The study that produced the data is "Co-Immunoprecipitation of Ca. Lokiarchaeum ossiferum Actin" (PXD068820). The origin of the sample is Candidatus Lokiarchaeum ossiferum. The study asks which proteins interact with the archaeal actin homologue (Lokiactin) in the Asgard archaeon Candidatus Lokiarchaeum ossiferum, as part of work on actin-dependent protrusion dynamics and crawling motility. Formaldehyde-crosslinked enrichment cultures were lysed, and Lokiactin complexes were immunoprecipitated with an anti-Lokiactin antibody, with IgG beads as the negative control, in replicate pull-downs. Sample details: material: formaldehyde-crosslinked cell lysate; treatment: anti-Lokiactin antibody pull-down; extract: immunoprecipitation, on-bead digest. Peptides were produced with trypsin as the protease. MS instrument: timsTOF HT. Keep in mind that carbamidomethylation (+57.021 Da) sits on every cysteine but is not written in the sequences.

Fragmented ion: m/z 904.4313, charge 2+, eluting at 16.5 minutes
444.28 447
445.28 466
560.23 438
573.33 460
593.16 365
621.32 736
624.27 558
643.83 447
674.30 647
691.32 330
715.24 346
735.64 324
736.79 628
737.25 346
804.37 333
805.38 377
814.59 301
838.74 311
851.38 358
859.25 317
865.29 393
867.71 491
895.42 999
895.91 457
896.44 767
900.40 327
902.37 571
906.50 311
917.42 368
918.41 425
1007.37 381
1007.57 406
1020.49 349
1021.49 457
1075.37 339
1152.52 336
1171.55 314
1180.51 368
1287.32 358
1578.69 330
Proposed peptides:
1. TKTDTNQESTEETPVK (0.90)
Elemental formula: C73H122N20O33; Theoretical neutral mass: 1806.8483 Da; Share of listed intensity explained: 20%; Bonds covered: 4 of 15; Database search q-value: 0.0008; Protein: Gelsolin-like domain-containing protein (NEF87_000666, A0ABY6HLJ2); Neutral mass: 1806.848 Da; Order not shown by the fragments: T1-K2, T3-E8, S9-E11, T13-K16
Explained peaks:
parent-H2O 2+ 895.42
y5 573.33
parent-NH3 2+ 895.91
y4 444.28
b8 918.41
y14 1578.69
b8-H2O 900.40